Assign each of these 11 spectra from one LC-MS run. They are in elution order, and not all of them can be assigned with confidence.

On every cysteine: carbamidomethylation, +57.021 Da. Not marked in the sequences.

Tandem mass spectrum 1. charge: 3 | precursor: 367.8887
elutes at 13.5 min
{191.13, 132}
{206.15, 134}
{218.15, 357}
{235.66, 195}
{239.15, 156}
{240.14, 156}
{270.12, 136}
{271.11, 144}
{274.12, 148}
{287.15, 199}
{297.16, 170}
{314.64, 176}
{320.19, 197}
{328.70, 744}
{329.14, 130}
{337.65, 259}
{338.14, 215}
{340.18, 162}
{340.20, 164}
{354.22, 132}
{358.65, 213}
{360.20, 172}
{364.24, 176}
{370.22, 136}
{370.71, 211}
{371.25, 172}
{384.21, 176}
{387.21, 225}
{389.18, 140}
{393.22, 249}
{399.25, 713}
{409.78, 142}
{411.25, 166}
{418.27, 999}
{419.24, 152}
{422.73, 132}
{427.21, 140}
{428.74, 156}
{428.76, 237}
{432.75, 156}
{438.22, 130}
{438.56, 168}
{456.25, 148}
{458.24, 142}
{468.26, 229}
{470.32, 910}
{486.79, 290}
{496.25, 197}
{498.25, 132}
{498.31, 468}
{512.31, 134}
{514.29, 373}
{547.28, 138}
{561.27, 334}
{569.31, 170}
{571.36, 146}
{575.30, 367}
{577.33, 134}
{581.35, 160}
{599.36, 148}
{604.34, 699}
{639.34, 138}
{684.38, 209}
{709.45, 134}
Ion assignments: {"218.15": "y(2)", "418.27": "y(4)", "604.34": "y(5)", "399.25": "b(3)", "498.31": "b(4)", "393.22": "b(6)++", "384.21": "b(6)-H2O++", "371.25": "a(3)", "470.32": "a(4)", "458.24": "WTVA internal"}
Ranked matches:
- RKNVWTVAK, very likely
Elemental formula: C50H84N16O12
Error: -1.1 ppm
Measured neutral mass: 1100.644 Da

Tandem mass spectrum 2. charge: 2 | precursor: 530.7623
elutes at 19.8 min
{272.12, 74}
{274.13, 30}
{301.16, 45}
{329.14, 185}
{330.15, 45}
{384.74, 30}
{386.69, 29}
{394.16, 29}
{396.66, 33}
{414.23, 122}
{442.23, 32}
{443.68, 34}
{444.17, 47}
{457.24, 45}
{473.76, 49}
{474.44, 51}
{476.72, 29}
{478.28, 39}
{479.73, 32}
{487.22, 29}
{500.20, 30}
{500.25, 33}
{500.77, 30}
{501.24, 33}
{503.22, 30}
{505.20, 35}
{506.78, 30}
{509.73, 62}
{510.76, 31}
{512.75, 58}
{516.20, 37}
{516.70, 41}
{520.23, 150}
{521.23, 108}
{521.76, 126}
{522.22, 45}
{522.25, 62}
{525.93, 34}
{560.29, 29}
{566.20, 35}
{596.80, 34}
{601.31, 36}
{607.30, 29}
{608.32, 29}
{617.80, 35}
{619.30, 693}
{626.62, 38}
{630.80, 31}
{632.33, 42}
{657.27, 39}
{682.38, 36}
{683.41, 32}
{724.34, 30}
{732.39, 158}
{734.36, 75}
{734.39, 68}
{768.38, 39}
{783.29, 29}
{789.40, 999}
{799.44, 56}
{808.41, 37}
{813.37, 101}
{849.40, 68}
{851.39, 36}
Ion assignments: {"520.23": "y(4)", "619.30": "y(5)", "732.39": "y(6)", "789.40": "y(7)", "272.12": "b(3)", "329.14": "b(4)", "442.23": "b(5)", "386.69": "y(7)-NH3++", "414.23": "a(5)", "521.76": "p-H2O++", "522.25": "p-NH3++"}
Ranked matches:
- DGVGIVNCAR, very likely
Elemental formula: C42H73N15O15S
Error: -2.9 ppm
Measured neutral mass: 1059.510 Da

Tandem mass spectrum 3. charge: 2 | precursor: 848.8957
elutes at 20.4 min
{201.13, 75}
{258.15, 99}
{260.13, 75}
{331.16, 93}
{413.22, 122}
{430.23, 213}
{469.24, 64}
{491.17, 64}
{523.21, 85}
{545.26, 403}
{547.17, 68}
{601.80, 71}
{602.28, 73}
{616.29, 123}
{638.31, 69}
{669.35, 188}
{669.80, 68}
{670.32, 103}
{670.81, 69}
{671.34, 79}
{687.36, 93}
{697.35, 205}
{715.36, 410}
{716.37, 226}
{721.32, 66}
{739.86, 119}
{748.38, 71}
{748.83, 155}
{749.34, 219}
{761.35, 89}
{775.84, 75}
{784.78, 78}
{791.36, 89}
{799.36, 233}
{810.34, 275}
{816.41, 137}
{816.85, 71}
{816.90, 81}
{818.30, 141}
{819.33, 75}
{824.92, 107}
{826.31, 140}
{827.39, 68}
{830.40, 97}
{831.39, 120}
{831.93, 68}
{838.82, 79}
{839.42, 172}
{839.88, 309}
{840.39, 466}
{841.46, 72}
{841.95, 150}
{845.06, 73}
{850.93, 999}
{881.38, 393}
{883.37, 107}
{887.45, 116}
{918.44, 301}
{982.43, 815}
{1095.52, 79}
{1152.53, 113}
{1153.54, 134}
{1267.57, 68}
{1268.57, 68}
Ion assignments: {"810.34": "y(6)", "881.38": "y(7)", "982.43": "y(8)", "1095.52": "y(9)", "1152.53": "y(10)", "1267.57": "y(11)", "669.80": "y(12)++", "748.83": "y(14)++", "799.36": "y(15)++", "201.13": "b(2)", "258.15": "b(3)", "430.23": "b(5)", "545.26": "b(6)", "602.28": "b(7)", "715.36": "b(8)", "816.41": "b(9)", "887.45": "b(10)", "918.44": "y(8)-CH4SO", "697.35": "b(8)-H2O", "687.36": "a(8)", "816.90": "p-CH4SO++", "839.88": "p-H2O++", "840.39": "p-NH3++", "260.13": "TGT internal", "331.16": "TGTA internal", "749.34": "y(14)++ M+1", "1153.54": "y(10) M+1", "1268.57": "y(11) M+1"}
Ranked matches:
- VTGTADGITACQM[+15.9949]DIK, near certain
Elemental formula: C68H117N19O27S2
Error: -2.3 ppm
Measured neutral mass: 1695.777 Da

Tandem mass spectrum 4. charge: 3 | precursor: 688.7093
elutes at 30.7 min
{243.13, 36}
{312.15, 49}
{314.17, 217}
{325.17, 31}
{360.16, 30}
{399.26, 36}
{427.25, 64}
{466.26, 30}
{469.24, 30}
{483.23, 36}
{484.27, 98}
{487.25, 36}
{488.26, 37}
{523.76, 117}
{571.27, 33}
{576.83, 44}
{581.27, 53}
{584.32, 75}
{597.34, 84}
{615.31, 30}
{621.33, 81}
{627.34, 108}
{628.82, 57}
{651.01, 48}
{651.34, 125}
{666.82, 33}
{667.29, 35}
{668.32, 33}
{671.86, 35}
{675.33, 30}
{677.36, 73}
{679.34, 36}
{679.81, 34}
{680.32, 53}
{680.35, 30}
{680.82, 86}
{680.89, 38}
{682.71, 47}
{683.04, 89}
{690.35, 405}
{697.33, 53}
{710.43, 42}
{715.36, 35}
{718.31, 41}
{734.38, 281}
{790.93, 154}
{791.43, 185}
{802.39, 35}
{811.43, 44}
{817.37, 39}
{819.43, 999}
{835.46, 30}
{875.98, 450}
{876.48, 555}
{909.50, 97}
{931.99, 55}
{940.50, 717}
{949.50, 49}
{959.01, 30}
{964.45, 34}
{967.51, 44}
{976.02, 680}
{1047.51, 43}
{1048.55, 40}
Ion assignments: {"484.27": "y(4)", "597.34": "y(5)", "710.43": "y(6)", "677.36": "y(12)++", "819.43": "y(15)++", "875.98": "y(16)++", "584.32": "y(16)+++", "940.50": "y(17)++", "627.34": "y(17)+++", "976.02": "y(18)++", "651.01": "y(18)+++", "314.17": "b(3)", "427.25": "b(4)", "734.38": "b(14)++", "790.93": "b(15)++", "931.99": "y(17)-NH3++", "967.51": "y(18)-NH3++", "466.26": "b(5)-H2O", "399.26": "a(4)", "682.71": "p-H2O+++", "683.04": "p-NH3+++", "243.13": "EL internal", "791.43": "b(15)++ M+1", "876.48": "y(16)++ M+1"}
Ranked matches:
- IAELGLNSDRADVIIHATR, very likely
Elemental formula: C88H150N28O29
Error: -3.0 ppm
Source protein: Exopolyphosphatase (ppx, A0A1G5KMU2)
Residues: 244-262
Measured neutral mass: 2063.106 Da

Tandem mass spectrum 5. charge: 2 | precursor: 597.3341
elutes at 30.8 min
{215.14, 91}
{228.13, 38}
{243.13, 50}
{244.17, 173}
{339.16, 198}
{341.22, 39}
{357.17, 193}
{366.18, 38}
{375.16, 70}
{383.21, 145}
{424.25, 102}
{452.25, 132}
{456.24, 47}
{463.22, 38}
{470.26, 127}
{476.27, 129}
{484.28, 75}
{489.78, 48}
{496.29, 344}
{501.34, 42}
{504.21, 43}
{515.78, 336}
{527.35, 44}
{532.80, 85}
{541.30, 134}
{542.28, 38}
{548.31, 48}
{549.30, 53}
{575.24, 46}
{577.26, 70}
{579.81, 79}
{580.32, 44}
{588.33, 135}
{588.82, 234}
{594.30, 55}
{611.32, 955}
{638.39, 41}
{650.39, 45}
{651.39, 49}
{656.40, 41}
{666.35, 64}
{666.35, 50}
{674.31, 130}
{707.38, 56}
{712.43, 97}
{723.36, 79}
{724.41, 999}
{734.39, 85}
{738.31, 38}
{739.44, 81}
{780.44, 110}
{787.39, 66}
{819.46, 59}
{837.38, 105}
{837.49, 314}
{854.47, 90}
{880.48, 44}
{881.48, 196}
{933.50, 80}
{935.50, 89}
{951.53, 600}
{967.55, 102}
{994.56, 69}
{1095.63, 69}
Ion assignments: {"383.21": "y(3)", "496.29": "y(4)", "611.32": "y(5)", "724.41": "y(6)", "837.49": "y(7)", "951.53": "y(8)", "476.27": "y(8)++", "243.13": "b(2)", "357.17": "b(3)", "470.26": "b(4)", "366.18": "y(3)-NH3", "594.30": "y(5)-NH3", "707.38": "y(6)-NH3", "339.16": "b(3)-H2O", "452.25": "b(4)-H2O", "215.14": "a(2)", "588.33": "p-H2O++", "588.82": "p-NH3++", "228.13": "IN internal", "341.22": "INL internal", "456.24": "NLID internal"}
Ranked matches:
- EINLIDLHAR, near certain
Elemental formula: C52H88N16O16
Error: -2.3 ppm
Source protein: Por secretion system C-terminal sorting domain-containing protein (SAMN02927916_3875, A0ABY0M0V5)
Residues: 906-915
Measured neutral mass: 1192.654 Da
Probable co-eluting peptide: YPNYEAVIPK (2+), giving b(3) 375.16, y(5) 527.35, y(6) 656.40, b(6) 738.31, y(7) 819.46, b(7) 837.38, y(8) 933.50

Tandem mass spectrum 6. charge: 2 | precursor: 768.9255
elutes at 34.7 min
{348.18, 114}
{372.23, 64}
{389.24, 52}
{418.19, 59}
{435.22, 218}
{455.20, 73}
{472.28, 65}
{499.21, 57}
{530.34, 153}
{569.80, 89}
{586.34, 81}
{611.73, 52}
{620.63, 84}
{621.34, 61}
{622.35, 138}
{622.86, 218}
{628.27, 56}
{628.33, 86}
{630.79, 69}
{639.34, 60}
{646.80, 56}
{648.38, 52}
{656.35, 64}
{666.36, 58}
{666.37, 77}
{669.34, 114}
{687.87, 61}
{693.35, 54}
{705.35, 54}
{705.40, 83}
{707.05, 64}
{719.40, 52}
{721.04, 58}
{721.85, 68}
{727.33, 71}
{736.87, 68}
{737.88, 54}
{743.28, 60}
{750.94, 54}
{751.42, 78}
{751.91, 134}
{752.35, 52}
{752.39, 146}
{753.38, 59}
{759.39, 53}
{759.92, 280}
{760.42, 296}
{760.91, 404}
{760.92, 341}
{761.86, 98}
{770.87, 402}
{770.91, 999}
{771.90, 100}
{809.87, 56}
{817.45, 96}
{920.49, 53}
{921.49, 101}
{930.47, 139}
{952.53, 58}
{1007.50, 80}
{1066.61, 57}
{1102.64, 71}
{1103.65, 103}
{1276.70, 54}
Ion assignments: {"348.18": "y(3)", "435.22": "y(4)", "1007.50": "y(9)", "530.34": "b(4)", "1102.64": "b(9)", "1276.70": "b(11)", "418.19": "y(4)-NH3", "586.34": "b(10)-H2O++", "759.92": "p-H2O++", "760.42": "p-NH3++", "760.91": "p-NH3++ M+1", "760.92": "p-NH3++ M+1"}
Ranked matches:
- FIIRPNFTLSSNK, very likely
Elemental formula: C71H113N19O19
Error: -6.2 ppm
Measured neutral mass: 1535.836 Da

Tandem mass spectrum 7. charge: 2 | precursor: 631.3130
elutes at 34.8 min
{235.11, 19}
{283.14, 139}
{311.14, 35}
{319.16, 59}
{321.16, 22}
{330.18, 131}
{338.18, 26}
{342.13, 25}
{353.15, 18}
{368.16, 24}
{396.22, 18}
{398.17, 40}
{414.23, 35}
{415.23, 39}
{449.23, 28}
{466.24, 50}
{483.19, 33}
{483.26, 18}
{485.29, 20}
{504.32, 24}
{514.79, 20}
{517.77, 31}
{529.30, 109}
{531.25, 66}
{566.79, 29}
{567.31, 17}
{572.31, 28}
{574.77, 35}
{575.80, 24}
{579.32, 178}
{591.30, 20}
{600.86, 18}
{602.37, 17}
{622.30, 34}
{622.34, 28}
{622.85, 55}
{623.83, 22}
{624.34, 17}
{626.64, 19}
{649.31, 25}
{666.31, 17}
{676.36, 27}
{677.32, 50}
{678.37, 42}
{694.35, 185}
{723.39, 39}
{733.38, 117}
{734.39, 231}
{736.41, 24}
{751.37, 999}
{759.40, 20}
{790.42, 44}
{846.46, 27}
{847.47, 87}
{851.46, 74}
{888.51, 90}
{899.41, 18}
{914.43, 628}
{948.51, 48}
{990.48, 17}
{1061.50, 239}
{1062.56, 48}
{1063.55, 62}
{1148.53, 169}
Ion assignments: {"338.18": "y(2)", "466.24": "y(3)", "579.32": "y(4)", "694.35": "y(5)", "751.37": "y(6)", "914.43": "y(7)", "1061.50": "y(8)", "531.25": "y(8)++", "1148.53": "y(9)", "574.77": "y(9)++", "321.16": "y(2)-NH3", "677.32": "y(5)-NH3", "330.18": "b(3)-H2O", "622.30": "p-H2O++", "235.11": "SF internal", "283.14": "FY-CO internal", "311.14": "FY internal", "368.16": "FYG internal", "398.17": "SFY internal", "483.19": "FYGD internal"}
Ranked matches:
- LSFYGDLQYR, near certain
Elemental formula: C59H84N14O17
Error: -1.9 ppm
Measured neutral mass: 1260.611 Da
Probable co-eluting peptide: VVNTLGFPIDGK (2+), giving y(3) 319.16, b(4) 414.23, y(5) 529.30, y(6) 676.36, y(7) 733.38

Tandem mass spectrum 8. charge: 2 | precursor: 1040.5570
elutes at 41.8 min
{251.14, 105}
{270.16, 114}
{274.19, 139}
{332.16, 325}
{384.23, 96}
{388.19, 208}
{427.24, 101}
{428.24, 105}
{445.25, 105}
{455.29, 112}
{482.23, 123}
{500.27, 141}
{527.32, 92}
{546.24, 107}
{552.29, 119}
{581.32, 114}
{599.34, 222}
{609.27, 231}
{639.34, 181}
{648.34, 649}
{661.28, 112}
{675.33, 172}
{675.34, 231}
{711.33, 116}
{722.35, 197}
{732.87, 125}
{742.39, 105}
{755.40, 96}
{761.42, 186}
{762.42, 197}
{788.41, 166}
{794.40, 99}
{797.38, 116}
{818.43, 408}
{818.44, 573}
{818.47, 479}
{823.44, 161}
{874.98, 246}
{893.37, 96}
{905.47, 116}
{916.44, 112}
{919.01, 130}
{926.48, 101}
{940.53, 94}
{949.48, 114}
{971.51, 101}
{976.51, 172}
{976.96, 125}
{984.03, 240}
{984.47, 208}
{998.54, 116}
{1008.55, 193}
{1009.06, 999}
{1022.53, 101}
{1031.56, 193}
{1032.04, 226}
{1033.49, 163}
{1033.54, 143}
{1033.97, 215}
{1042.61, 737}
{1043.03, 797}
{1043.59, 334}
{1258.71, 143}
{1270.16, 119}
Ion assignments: {"648.34": "y(5)", "761.42": "y(6)", "818.44": "y(14)++", "874.98": "y(15)++", "332.16": "b(3)", "445.25": "b(4)", "427.24": "b(4)-H2O", "1008.55": "p-CH4SO++", "1031.56": "p-H2O++", "1032.04": "p-NH3++"}
Ranked matches:
- LAM[+15.9949]LPGEEIIHVLPQEFK, very likely
Elemental formula: C96H154N22O27S
Error: -3.8 ppm
Source protein: Cell division protein FtsA (ftsA, A0A444W1T8)
Residues: 118-135
Measured neutral mass: 2079.099 Da

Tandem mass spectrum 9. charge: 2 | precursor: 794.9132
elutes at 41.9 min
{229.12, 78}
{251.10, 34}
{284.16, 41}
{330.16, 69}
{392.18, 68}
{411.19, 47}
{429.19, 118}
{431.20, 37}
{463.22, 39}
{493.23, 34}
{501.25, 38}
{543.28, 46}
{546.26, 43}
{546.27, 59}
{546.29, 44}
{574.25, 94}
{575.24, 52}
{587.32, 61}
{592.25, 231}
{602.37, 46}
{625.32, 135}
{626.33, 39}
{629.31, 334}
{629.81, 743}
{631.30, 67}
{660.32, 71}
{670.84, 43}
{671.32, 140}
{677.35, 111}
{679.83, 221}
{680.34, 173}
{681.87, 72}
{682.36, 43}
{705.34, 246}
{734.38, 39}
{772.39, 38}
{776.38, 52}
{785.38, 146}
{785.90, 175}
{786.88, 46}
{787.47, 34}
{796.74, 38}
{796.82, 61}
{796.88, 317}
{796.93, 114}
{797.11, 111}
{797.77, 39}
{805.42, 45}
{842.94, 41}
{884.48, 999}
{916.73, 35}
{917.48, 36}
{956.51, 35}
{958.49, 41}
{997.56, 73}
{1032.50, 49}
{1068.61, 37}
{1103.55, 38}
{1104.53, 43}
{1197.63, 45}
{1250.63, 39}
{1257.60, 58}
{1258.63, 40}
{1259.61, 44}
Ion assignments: {"884.48": "y(8)", "997.56": "y(9)", "1068.61": "y(10)", "1197.63": "y(11)", "392.18": "b(3)", "592.25": "b(5)", "705.34": "b(6)", "671.32": "y(6)-NH3", "574.25": "b(5)-H2O", "251.10": "a(2)", "677.35": "a(6)", "785.90": "p-H2O++", "429.19": "DLEA internal"}
Ranked matches:
- YDLEAIPVVDELGR, very likely
Elemental formula: C71H113N17O24
Error: -1.6 ppm
Source protein: Magnesium transporter MgtE (BB050_01737, A0A1G5CBN0)
Residues: 227-240
Measured neutral mass: 1587.812 Da

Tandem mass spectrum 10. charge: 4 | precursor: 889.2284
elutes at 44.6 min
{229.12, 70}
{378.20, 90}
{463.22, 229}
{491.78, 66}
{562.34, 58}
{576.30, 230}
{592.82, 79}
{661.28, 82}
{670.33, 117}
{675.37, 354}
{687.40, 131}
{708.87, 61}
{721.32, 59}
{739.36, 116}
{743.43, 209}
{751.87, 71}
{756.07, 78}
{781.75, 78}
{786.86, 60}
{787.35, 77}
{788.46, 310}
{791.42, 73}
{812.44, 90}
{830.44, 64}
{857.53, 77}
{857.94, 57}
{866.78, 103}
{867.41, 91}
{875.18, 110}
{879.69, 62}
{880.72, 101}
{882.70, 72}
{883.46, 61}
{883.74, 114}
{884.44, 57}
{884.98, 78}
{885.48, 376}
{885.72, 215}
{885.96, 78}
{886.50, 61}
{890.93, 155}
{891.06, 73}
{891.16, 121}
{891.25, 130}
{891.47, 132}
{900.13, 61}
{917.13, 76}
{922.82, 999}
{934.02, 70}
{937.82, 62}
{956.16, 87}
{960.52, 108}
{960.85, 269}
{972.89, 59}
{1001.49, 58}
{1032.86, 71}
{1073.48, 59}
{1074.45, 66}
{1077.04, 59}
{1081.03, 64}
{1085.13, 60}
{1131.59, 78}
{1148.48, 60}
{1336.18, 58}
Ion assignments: {"743.43": "y(6)", "812.44": "y(14)++", "1131.59": "y(20)++", "922.82": "y(25)+++", "960.52": "y(26)+++", "463.22": "b(4)", "576.30": "b(5)", "675.37": "b(6)", "788.46": "b(7)", "900.13": "b(25)+++", "937.82": "b(26)+++", "884.98": "p-NH3++++", "378.20": "YTI internal", "687.40": "PYTIVI internal", "960.85": "y(26)+++ M+1"}
Ranked matches:
- TPYTIVIPPPNVTGVLHMGHMLNNTIQDVLIR, very likely
Elemental formula: C160H261N43O44S2
Error: -2.9 ppm
Source protein: Valine--tRNA ligase (valS, A0ABY0LK56)
Residues: 34-65
Measured neutral mass: 3552.884 Da

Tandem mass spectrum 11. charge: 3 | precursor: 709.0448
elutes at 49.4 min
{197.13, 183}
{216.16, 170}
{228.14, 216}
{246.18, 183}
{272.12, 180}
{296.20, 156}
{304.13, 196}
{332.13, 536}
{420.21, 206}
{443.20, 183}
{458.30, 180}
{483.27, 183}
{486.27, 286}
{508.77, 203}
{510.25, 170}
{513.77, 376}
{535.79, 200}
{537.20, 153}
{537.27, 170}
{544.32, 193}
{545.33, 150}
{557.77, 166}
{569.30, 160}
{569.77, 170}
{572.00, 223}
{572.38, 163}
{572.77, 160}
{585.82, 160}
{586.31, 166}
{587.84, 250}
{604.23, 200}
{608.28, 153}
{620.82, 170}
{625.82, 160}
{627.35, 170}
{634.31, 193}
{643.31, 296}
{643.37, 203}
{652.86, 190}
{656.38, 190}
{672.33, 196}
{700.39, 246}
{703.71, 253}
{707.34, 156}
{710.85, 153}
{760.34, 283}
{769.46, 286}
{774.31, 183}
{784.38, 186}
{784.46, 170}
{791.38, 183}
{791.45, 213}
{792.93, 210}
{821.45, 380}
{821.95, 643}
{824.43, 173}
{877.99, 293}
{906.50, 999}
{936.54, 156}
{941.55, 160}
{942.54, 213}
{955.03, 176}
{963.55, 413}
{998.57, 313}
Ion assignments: {"486.27": "y(5)", "656.38": "y(7)", "769.46": "y(8)", "941.55": "y(10)", "332.13": "b(3)", "304.13": "a(3)"}
Ranked matches:
- AMEIGADAVLVNTAIAVAGNPK, toss-up
Measured neutral mass: 2124.113 Da

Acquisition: The sample was obtained from Flavobacterium sp. F52. The sample: material: whole cells; medium: minimal A medium with glucose. The protease here was trypsin. Instrument = Orbitrap Fusion.